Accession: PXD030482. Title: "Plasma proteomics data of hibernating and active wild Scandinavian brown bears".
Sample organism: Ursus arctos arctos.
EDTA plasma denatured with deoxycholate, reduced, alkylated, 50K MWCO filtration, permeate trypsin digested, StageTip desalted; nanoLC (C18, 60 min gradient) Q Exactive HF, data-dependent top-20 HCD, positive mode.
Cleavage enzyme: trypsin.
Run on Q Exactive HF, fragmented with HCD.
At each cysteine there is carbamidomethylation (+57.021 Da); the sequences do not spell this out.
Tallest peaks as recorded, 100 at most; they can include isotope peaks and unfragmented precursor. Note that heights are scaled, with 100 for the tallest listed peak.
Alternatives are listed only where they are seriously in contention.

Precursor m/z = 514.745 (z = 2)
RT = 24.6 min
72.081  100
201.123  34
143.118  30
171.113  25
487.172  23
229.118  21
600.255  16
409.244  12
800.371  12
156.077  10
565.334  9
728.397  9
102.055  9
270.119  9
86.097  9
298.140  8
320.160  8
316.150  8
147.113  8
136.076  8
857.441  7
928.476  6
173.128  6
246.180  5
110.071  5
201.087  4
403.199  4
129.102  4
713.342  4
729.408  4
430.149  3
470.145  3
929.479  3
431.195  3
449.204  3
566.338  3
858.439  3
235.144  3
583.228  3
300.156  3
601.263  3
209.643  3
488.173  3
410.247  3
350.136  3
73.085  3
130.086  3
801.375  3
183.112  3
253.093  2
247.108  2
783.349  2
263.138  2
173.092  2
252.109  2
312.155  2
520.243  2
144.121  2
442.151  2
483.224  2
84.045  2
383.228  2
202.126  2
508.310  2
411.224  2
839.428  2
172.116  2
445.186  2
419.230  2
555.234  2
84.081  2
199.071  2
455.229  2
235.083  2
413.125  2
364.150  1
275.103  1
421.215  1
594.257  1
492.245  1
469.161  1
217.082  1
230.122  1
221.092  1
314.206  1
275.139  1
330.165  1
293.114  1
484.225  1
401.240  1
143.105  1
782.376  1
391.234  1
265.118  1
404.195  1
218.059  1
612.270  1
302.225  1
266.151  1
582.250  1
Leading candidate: VESLLGCNH (confidence 99%)
Modifications: only the fixed ones | Measured neutral mass: 1027.475 Da
Peaks accounted for:
72.08: Imm-V
73.09: Imm-V+i
84.05: Imm-E-H2O
86.10: Imm-L/I
102.06: Imm-E
110.07: Imm-H
156.08: y1
199.07: internal-ES-H2O
201.12: a2
202.13: a2+i
217.08: internal-ES
218.06: internal-GC
229.12: b2
230.12: b2+i
252.11: y2-H2O
253.09: y2-NH3
270.12: y2
298.14: b3-H2O
312.16: internal-ESL-H2O
314.21: internal-SLL
316.15: b3
330.17: internal-ESL
411.22: b4-H2O
413.13: y3-NH3
430.15: y3
445.19: internal-LGCN
469.16: y4-H2O
470.15: y4-NH3
487.17: y4
488.17: y4+i
583.23: y5-NH3
600.26: y5
601.26: y5+i
713.34: y6
783.35: y7-NH3
800.37: y7
801.38: y7+i
Probably co-isolated: VAEYGVYVK, charge 2, m/z 514.28; its peaks: y1 147.11, b2 171.11, y2 246.18, b3 300.16, y3 409.24, y4 508.31, b5 520.24, y5 565.33, y6 728.40, b7 782.38, y7 857.44, y8 928.48